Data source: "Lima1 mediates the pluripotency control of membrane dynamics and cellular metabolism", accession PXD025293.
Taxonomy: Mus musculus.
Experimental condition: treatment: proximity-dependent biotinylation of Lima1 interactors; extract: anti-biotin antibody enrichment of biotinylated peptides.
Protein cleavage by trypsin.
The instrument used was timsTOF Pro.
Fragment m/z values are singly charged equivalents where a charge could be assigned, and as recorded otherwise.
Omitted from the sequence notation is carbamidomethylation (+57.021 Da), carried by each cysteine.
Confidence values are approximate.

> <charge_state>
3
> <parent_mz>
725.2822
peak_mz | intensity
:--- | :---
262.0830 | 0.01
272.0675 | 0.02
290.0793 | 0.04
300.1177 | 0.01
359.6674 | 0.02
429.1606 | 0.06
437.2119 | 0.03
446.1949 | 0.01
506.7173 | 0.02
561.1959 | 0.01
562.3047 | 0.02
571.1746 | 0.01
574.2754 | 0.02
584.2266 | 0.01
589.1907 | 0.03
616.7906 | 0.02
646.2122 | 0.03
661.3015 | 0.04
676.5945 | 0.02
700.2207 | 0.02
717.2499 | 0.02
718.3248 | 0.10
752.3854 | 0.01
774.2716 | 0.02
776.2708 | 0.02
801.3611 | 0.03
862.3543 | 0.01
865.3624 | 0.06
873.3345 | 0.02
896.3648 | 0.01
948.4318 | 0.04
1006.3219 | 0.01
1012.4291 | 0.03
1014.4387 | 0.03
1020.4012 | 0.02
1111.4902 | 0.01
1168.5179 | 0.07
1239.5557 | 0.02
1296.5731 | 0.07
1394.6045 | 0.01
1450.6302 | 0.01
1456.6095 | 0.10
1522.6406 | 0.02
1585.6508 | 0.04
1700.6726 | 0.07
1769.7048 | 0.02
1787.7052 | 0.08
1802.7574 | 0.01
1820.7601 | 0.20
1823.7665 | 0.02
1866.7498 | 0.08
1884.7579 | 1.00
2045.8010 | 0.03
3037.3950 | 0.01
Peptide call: ECPSDECGAGVFM[Oxidation]GSHFDR (0.99)
Modifications: oxidation on M13 | Theoretical neutral mass: 2172.8299 Da | Bonds covered: 15 of 18 | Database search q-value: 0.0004 | Protein match: Ubiquitin-ribosomal protein eS31 fusion protein (Rps27a, P62983) | Neutral mass: 2172.825 Da
Fragment ions:
m/z 262.0830: a2
m/z 272.0675: b2-H2O
m/z 290.0793: b2
m/z 300.1177: internal PSD
m/z 359.6674: y6^2+
m/z 429.1606: internal PSDE
m/z 437.2119: y3
m/z 506.7173: y8^2+
m/z 561.1959: a5
m/z 571.1746: b5-H2O
m/z 574.2754: y4
m/z 589.1907: b5
m/z 646.2122: internal PSDECG
m/z 661.3015: y5
m/z 700.2207: b6-H2O
m/z 718.3248: y6
m/z 801.3611: y7-CH4SO
m/z 865.3624: y7
m/z 948.4318: y8-CH4SO
m/z 1006.3219: b9
m/z 1012.4291: y8
m/z 1111.4902: y9
m/z 1168.5179: y10
m/z 1239.5557: y11
m/z 1296.5731: y12
m/z 1456.6095: y13
m/z 1585.6508: y14
m/z 1700.6726: y15
m/z 1769.7048: y16-H2O
m/z 1787.7052: y16
m/z 1820.7601: y17-CH4SO
m/z 1866.7498: y17-H2O
m/z 1884.7579: y17